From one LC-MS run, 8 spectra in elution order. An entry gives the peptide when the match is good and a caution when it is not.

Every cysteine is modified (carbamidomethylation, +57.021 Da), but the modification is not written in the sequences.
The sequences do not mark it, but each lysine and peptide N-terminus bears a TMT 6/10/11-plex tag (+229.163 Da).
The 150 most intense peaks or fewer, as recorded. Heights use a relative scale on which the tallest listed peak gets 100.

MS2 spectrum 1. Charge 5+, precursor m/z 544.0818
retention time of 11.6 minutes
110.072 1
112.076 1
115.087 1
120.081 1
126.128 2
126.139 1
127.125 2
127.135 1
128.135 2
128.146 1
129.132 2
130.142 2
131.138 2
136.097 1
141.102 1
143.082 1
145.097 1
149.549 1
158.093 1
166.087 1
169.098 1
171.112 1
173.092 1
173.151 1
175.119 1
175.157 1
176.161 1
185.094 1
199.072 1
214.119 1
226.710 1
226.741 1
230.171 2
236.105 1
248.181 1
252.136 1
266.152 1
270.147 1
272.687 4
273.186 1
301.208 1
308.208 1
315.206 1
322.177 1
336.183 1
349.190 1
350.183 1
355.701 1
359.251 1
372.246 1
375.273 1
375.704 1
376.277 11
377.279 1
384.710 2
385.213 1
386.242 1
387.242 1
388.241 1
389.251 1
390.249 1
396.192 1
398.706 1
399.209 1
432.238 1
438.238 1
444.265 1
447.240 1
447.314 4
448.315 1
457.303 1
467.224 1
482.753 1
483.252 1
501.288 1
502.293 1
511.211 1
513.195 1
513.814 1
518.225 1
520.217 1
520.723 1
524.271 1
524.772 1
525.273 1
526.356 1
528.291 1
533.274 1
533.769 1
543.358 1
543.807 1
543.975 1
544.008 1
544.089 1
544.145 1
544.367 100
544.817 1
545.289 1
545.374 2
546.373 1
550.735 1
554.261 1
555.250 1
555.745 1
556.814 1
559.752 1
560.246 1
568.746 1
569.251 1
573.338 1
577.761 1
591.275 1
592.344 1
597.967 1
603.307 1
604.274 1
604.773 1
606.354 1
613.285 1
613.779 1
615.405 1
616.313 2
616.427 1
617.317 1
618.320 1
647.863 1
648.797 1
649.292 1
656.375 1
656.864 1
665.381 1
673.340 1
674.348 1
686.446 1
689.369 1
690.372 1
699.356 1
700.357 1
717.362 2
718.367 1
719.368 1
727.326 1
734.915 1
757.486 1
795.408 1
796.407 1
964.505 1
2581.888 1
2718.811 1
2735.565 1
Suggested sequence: AAEDT[Dehydrated]PPATASSDSSSTTAAAAPAK (55%); alternatively none of these (45%)
Fragment annotation: 376.277 (y1), 447.314 (y2), 272.687 (y3(2+)), 129.132 (reporter ion), 126.128 (reporter ion), 616.313 (b4), 131.138 (reporter ion), 128.135 (reporter ion), 127.125 (reporter ion), 130.142 (reporter ion), 230.171 (cleaved tag), 526.356 (y3-18), 699.356 (b5), 501.288 (b3), 141.102 (int(PA-28)), 617.317 (b4 isotope), 448.315 (y2 isotope), 273.186 (y3(2+) isotope), 372.246 (b2), 169.098 (int(PA)), 377.279 (y1 isotope), 615.405 (y4), 143.082 (int(AA)), 301.208 (b1), 544.089 (parent(5+)), 700.357 (b5 isotope), 686.446 (y5), 796.407 (b6), 502.293 (b3 isotope), 266.152 (int(PPA)), 252.136 (int(PAT-18)), 308.208 (y4(2+)), 757.486 (y6), 438.238 (int(PPATA)), 173.092 (int(AT)), 964.505 (b8), 359.251 (y1-17), 618.320 (b4 2nd isotope), 525.273 (int(PPATAS)), 270.147 (int(PAT)), 127.135 (reporter ion), 115.087 (int(AA-28)), 145.097 (int(AT-28)), 214.119 (int(AAA)), 349.190 (int(T[Dehydrated]PPA)), 199.072 (int(DT[Dehydrated]))

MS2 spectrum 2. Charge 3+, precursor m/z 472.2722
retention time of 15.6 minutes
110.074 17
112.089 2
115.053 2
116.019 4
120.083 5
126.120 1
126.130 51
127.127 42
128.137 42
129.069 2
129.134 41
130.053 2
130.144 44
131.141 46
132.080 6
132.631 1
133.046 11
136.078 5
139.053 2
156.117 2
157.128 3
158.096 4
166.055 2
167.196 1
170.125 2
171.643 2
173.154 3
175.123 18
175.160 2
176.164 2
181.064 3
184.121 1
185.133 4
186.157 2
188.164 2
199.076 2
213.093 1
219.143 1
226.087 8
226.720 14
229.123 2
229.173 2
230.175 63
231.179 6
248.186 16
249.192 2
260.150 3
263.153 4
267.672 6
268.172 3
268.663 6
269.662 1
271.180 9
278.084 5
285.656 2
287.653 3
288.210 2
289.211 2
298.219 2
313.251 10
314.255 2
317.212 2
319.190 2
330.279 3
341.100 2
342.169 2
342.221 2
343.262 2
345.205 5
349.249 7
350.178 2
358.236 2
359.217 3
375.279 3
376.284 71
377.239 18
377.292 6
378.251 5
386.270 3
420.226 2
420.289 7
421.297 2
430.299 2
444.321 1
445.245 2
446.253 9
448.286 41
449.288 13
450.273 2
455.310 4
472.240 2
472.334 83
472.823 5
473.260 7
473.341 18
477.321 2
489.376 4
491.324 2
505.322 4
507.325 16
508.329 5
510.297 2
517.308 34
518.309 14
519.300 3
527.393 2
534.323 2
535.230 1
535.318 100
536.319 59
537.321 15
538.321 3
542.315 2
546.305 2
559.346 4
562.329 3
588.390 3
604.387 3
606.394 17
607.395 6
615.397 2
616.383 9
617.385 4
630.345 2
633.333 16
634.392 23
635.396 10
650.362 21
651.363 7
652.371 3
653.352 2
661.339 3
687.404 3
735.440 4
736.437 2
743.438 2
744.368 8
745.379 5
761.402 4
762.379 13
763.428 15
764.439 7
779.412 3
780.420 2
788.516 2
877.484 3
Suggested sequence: FASVENCK picked at isotope +2 (99%)
Fragment annotation: 535.318 (b3), 376.284 (y1), 230.175 (cleaved tag), 536.319 (b3 isotope), 126.130 (reporter ion), 131.141 (reporter ion), 130.144 (reporter ion), 128.137 (reporter ion), 127.127 (reporter ion), 129.134 (reporter ion), 448.286 (b2), 517.308 (b3-18), 634.392 (b4), 650.362 (y3), 606.394 (a4), 507.325 (a3), 633.333 (y3-17), 763.428 (b5), 537.321 (b3 2nd isotope), 518.309 (y2-18), 762.379 (y4-17), 449.288 (b2 isotope), 133.046 (imm(C(cam))), 635.396 (b4 isotope), 616.383 (b4-18), 420.289 (a2), 651.363 (y3 isotope), 764.439 (b5 isotope), 349.249 (a1), 377.292 (y1 isotope), 268.663 (y2(2+)), 231.179 (cleaved tag isotope), 607.395 (a4 isotope), 508.329 (a3 isotope), 120.083 (imm(F)), 761.402 (y4-18), 735.440 (a5), 617.385 (b4-18 isotope), 538.321 (b3 3rd isotope), 260.150 (y2-17(2+)), 877.484 (b6), 779.412 (y4), 652.371 (y3 2nd isotope), 421.297 (a2 isotope), 736.437 (a5 isotope), 780.420 (y4 isotope), 229.123 (int(VE)), 126.120 (reporter ion)

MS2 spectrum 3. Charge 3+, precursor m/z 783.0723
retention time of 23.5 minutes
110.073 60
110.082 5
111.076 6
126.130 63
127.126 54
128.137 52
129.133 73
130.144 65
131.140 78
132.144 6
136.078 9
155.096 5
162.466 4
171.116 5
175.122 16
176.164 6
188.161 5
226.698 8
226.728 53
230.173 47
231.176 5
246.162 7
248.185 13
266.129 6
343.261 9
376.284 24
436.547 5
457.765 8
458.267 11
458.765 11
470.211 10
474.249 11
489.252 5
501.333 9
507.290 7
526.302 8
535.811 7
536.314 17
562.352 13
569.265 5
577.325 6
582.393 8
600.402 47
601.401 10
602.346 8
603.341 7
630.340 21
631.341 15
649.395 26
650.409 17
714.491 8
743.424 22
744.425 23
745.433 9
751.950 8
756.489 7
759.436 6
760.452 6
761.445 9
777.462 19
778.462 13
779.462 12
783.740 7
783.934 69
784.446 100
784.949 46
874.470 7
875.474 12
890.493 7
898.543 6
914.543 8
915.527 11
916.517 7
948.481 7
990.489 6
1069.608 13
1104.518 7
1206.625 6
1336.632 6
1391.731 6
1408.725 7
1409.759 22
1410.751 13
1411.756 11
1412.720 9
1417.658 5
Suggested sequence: EDGVIMN[Deamidated]DETVHQLCK (85%); alternatively none of these (15%)
Fragment annotation: 131.140 (reporter ion), 129.133 (reporter ion), 130.144 (reporter ion), 126.130 (reporter ion), 110.073 (imm(H)), 127.126 (reporter ion), 128.137 (reporter ion), 230.173 (cleaved tag), 649.395 (y3), 376.284 (y1), 743.424 (b5), 630.340 (b4), 777.462 (y4), 536.314 (y2), 631.341 (b4 isotope), 778.462 (y4 isotope), 779.462 (y4 2nd isotope), 474.249 (b2), 457.765 (y5(2+)), 602.346 (a4), 874.470 (b6), 1104.518 (b8), 111.076 (imm(H) isotope), 132.144 (reporter ion isotope), 231.176 (cleaved tag isotope)

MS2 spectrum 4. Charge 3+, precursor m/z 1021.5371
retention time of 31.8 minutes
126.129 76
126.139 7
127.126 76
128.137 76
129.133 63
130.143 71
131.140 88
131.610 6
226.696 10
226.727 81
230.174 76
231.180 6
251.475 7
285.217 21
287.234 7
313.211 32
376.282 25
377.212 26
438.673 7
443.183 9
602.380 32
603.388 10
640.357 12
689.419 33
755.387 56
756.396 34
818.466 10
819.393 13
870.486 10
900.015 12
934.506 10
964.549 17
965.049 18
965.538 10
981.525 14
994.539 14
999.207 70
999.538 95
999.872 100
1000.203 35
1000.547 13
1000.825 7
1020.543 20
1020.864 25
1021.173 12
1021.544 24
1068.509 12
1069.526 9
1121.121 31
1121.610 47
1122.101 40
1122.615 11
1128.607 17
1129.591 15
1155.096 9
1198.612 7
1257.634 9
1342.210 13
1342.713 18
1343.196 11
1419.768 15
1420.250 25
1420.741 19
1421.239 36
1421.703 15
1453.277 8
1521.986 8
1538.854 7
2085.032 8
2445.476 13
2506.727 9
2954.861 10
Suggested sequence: M[Oxidation]PTEDPTDEALKEFYESPEK picked at isotope +3 (99%)
Fragment annotation: 999.872 (parent-64(3+) 2nd isotope), 999.538 (parent-64(3+) isotope), 131.140 (reporter ion), 126.129 (reporter ion), 230.174 (cleaved tag), 127.126 (reporter ion), 128.137 (reporter ion), 130.143 (reporter ion), 999.207 (parent-64(3+)), 129.133 (reporter ion), 755.387 (b5-64), 1121.610 (y15(2+) isotope), 1122.101 (y15(2+) 2nd isotope), 1000.203 (parent-64(3+) 3rd isotope), 756.396 (b5-64 isotope), 689.419 (y4), 602.380 (y3), 1121.121 (y15(2+)), 377.212 (b1), 376.282 (y1), 1020.864 (parent(3+) isotope), 1020.543 (parent(3+)), 1342.713 (y19(2+) isotope), 965.049 (y12(2+) isotope), 964.549 (y12(2+)), 1128.607 (y7), 1129.591 (y7 isotope), 981.525 (y6), 819.393 (b5), 1342.210 (y19(2+)), 640.357 (b4-64), 900.015 (y11(2+)), 1343.196 (y19(2+) 2nd isotope), 1122.615 (y15(2+) 3rd isotope), 965.538 (y12(2+) 2nd isotope), 818.466 (y5), 603.388 (y3 isotope), 1257.634 (y8), 443.183 (int(PTED)), 231.180 (cleaved tag isotope)

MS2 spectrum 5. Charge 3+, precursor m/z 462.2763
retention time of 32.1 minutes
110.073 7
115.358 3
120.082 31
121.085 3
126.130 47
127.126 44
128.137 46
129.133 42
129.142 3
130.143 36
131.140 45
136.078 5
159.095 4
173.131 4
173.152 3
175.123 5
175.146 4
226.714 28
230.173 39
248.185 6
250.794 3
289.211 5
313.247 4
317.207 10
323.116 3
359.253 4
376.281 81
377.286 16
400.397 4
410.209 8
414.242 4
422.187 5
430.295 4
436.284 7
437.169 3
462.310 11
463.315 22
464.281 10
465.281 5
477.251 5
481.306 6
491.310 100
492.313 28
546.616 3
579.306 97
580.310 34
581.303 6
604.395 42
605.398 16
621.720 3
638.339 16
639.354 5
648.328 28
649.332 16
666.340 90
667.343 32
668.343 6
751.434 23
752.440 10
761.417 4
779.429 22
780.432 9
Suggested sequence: SFDSLLDK picked at isotope +2 (99%)
Fragment annotation: 491.310 (y2), 579.306 (b3), 666.340 (b4), 376.281 (y1), 126.130 (reporter ion), 128.137 (reporter ion), 131.140 (reporter ion), 127.126 (reporter ion), 604.395 (y3), 129.133 (reporter ion), 230.173 (cleaved tag), 130.143 (reporter ion), 580.310 (b3 isotope), 667.343 (b4 isotope), 120.082 (imm(F)), 648.328 (b4-18), 492.313 (y2 isotope), 751.434 (a5), 779.429 (b5), 638.339 (a4), 605.398 (y3 isotope), 377.286 (y1 isotope), 649.332 (b4-18 isotope), 752.440 (a5 isotope), 317.207 (b1), 464.281 (b2), 780.432 (b5 isotope), 436.284 (a2), 668.343 (b4 2nd isotope), 581.303 (b3 2nd isotope), 289.211 (a1), 465.281 (b2 isotope), 761.417 (b5-18), 129.142 (reporter ion), 121.085 (imm(F) isotope)

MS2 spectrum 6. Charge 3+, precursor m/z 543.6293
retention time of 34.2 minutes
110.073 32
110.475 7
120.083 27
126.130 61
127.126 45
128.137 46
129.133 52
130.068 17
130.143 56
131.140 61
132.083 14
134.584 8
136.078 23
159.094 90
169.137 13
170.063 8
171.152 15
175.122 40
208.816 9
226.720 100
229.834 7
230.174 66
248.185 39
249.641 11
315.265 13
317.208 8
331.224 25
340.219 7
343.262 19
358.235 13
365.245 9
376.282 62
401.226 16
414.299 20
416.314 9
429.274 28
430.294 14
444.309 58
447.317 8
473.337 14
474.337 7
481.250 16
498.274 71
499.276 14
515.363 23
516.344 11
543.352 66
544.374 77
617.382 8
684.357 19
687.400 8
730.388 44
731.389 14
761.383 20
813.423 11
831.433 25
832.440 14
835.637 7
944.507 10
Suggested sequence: QAWDTLWPPER picked at isotope +1 (99%)
Fragment annotation: 159.094 (imm(W)), 498.274 (y4), 230.174 (cleaved tag), 131.140 (reporter ion), 126.130 (reporter ion), 130.143 (reporter ion), 129.133 (reporter ion), 128.137 (reporter ion), 127.126 (reporter ion), 730.388 (b4), 175.122 (y1), 429.274 (b2), 831.433 (b5), 684.357 (y5), 481.250 (y4-17), 401.226 (y3), 731.389 (b4 isotope), 499.276 (y4 isotope), 832.440 (b5 isotope), 358.235 (b1), 813.423 (b5-18), 249.641 (y4(2+)), 944.507 (b6)

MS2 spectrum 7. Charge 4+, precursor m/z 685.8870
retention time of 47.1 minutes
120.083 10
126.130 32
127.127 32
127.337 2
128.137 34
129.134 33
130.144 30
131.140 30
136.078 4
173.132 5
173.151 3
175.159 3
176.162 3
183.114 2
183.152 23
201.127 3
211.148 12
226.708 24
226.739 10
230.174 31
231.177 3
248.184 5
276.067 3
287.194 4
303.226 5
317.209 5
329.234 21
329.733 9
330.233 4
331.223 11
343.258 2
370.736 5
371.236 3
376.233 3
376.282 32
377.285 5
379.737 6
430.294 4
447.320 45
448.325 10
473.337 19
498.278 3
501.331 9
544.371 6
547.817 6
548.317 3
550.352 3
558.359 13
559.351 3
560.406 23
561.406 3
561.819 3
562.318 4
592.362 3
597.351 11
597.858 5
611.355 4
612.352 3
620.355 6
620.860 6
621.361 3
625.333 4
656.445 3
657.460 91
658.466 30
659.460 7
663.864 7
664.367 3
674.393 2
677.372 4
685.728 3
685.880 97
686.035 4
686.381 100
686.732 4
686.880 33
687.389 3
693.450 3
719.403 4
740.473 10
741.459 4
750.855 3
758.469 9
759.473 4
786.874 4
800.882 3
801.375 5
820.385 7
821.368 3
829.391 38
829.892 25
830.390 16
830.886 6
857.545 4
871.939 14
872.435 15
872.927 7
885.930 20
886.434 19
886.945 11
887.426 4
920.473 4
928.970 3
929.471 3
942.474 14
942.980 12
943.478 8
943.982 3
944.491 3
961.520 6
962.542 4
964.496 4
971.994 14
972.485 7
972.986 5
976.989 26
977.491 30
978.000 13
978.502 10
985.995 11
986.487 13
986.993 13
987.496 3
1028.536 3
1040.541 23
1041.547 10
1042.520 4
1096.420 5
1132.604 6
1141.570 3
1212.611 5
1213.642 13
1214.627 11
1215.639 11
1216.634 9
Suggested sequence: SLAGVTVCDAGCGTGLLSIPLAK and a sodium ion in place of a proton (+21.982 Da), position not fixed by the fragments (90%)
Fragment annotation: 685.880 (parent(4+)), 657.460 (y4), 447.320 (y2), 128.137 (reporter ion), 129.134 (reporter ion), 376.282 (y1), 126.130 (reporter ion), 127.127 (reporter ion), 230.174 (cleaved tag), 130.144 (reporter ion), 131.140 (reporter ion), 658.466 (y4 isotope), 560.406 (y3), 329.234 (y4(2+)), 473.337 (a3), 558.359 (b4), 448.325 (y2 isotope), 329.733 (y4(2+) isotope), 758.469 (b6), 501.331 (b3), 659.460 (y4 2nd isotope), 317.209 (b1), 377.285 (y1 isotope), 857.545 (b7), 759.473 (b6 isotope), 330.233 (y4(2+) 2nd isotope), 430.294 (b2), 231.177 (cleaved tag isotope), 561.406 (y3 isotope), 371.236 (int(GLLS))

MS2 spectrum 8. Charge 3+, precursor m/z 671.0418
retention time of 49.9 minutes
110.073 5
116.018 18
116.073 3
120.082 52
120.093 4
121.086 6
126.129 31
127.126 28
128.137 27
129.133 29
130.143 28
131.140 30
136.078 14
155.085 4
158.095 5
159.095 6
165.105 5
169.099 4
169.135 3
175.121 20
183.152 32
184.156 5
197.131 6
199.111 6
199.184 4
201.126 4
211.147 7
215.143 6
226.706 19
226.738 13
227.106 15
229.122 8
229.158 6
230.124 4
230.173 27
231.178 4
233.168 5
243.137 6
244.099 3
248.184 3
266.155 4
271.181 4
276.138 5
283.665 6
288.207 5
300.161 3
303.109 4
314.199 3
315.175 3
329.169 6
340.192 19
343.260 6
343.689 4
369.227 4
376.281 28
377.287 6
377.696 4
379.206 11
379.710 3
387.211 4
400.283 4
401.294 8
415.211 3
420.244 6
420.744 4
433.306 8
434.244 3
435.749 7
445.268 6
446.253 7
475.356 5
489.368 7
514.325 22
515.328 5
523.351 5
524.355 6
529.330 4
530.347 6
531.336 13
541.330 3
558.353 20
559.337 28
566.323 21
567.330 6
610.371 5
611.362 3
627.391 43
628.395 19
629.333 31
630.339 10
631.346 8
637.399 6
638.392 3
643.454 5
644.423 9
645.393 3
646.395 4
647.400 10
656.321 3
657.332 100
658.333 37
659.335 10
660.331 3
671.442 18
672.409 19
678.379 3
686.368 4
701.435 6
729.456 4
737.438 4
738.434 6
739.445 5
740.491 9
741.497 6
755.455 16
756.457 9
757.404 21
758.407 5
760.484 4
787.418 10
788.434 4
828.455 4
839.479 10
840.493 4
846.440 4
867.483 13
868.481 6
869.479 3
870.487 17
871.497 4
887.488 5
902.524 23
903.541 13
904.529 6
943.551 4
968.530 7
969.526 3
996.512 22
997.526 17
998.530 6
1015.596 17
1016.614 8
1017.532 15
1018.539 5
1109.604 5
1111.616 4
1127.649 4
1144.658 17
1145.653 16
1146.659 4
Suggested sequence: LN[Ammonia-loss]GCPIELFQPEILR (70%); alternatively none of these (30%)
Fragment annotation: 657.332 (b4), 120.082 (imm(F)), 627.391 (y5), 658.333 (b4 isotope), 629.333 (a4), 126.129 (reporter ion), 131.140 (reporter ion), 129.133 (reporter ion), 130.143 (reporter ion), 127.126 (reporter ion), 230.173 (cleaved tag), 128.137 (reporter ion), 902.524 (y7), 996.512 (b7), 175.121 (y1), 628.395 (y5 isotope), 340.192 (int(PIE)), 1015.596 (y8), 1144.658 (y9), 997.526 (b7 isotope), 755.455 (y6), 1145.653 (y9 isotope), 903.541 (y7 isotope), 867.483 (b6), 630.339 (a4 isotope), 659.335 (b4 2nd isotope), 839.479 (a6), 756.457 (y6 isotope), 1016.614 (y8 isotope), 401.294 (y3), 631.346 (a4 2nd isotope), 968.530 (a7), 343.260 (b1), 868.481 (b6 isotope), 998.530 (b7 2nd isotope), 904.529 (y7 2nd isotope), 738.434 (y6-17), 121.086 (imm(F) isotope), 1109.604 (b8), 288.207 (y2), 739.445 (y6-17 isotope), 610.371 (y5-17), 158.095 (y1-17), 271.181 (y2-17), 737.438 (y6-18), 840.493 (a6 isotope), 1146.659 (y9 2nd isotope), 231.178 (cleaved tag isotope), 369.227 (y6-18(2+)), 660.331 (b4 3rd isotope), 969.526 (a7 isotope), 869.479 (b6 2nd isotope), 314.199 (y5(2+))

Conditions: organism=Arabidopsis thaliana. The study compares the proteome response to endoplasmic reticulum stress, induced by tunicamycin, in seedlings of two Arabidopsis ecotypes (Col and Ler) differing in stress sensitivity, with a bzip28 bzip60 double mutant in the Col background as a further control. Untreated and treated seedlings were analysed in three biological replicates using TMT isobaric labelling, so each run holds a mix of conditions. The sample: material: whole seedlings. Proteolysis: trypsin. Spectra from Q Exactive, fragmentation method HCD.